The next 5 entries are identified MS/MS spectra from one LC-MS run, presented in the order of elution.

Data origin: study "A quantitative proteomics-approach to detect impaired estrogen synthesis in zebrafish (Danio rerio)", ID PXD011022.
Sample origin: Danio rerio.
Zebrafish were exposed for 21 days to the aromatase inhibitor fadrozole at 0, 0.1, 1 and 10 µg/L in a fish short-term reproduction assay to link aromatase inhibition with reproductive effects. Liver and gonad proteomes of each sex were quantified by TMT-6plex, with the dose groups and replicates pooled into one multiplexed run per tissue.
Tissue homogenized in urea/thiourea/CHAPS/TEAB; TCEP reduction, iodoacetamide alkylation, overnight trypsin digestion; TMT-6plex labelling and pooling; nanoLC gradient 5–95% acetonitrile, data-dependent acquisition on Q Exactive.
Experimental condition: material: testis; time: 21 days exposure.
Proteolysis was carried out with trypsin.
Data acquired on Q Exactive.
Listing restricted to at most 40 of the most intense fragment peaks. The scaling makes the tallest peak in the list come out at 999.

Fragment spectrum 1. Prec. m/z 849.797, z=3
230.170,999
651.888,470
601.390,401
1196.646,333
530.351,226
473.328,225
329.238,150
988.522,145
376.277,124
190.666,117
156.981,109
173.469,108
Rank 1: [TMT6plex]-VTTADK[TMT6plex]LDQEGSENAGPK[TMT6plex]
Posterior probability: 90%
Intensity explained: 80% | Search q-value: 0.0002
Marked peaks:
- y1, 376.277
- y2, 473.328
- y3, 530.351
- y4, 601.390
- y8, 988.522
- b1, 329.238
- b8^2+, 651.888
- intact tag, 230.170

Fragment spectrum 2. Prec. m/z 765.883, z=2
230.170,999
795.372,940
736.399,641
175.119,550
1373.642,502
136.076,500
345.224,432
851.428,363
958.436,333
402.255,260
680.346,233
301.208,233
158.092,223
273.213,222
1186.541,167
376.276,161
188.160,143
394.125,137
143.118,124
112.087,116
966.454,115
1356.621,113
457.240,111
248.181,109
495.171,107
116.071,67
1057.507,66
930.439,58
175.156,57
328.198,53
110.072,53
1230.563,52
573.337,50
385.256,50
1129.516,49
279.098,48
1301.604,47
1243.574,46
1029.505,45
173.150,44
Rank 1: [TMT6plex]-ATYDDYVEGLR
Posterior probability: 99%
Intensity explained: 83% | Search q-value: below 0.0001
Marked peaks:
- y1, 175.119
- y3, 345.224
- y5, 573.337
- y6, 736.399
- y7, 851.428
- y8, 966.454
- y9, 1129.516
- y10, 1230.563
- b1, 301.208
- b2, 402.255
- b4, 680.346
- b5, 795.372
- b6, 958.436
- b7, 1057.507
- b8, 1186.541
- b9, 1243.574
- y1-NH3, 158.092
- y3-NH3, 328.198
- y4-NH3, 457.240
- a1, 273.213
- a6, 930.439
- a7, 1029.505
- internal YD, 279.098
- internal YDD, 394.125
- internal TYDD, 495.171
- imm R-NH3, 112.087
- imm Y, 136.076
- intact tag, 230.170

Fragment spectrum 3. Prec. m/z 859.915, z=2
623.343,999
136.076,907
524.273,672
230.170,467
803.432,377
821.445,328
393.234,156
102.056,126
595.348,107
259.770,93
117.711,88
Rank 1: [TMT6plex]-YMVPTYESC[Carbamidomethyl]LLN
Posterior probability: 90%
Intensity explained: 96% | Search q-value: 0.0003
Marked peaks:
- b1, 393.234
- b2, 524.273
- b3, 623.343
- b5, 821.445
- b5-H2O, 803.432
- a3, 595.348
- imm E, 102.056
- imm Y, 136.076
- intact tag, 230.170

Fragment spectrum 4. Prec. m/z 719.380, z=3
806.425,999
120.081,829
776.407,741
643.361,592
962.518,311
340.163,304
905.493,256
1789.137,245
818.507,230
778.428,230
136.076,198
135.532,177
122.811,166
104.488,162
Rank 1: [TMT6plex]-NLEGYVGFASLPNQVYR
Posterior probability: 90%
Intensity explained: 82% | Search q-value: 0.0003
Marked peaks:
- y6, 776.407
- b4, 643.361
- b5, 806.425
- b6, 905.493
- b7, 962.518
- a5, 778.428
- internal PNQ, 340.163
- imm F, 120.081
- imm Y, 136.076

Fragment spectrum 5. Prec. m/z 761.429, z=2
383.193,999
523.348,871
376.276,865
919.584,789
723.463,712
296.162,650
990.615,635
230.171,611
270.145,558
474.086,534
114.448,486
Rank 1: [Acetyl]-ASLSMAPVSIFK[TMT6plex]
Posterior probability: 90%
Intensity explained: 80% | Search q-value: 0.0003
Marked peaks:
- y1, 376.276
- y2, 523.348
- y4, 723.463
- y6, 919.584
- y7, 990.615
- b3-H2O, 296.162
- b4-H2O, 383.193
- intact tag, 230.171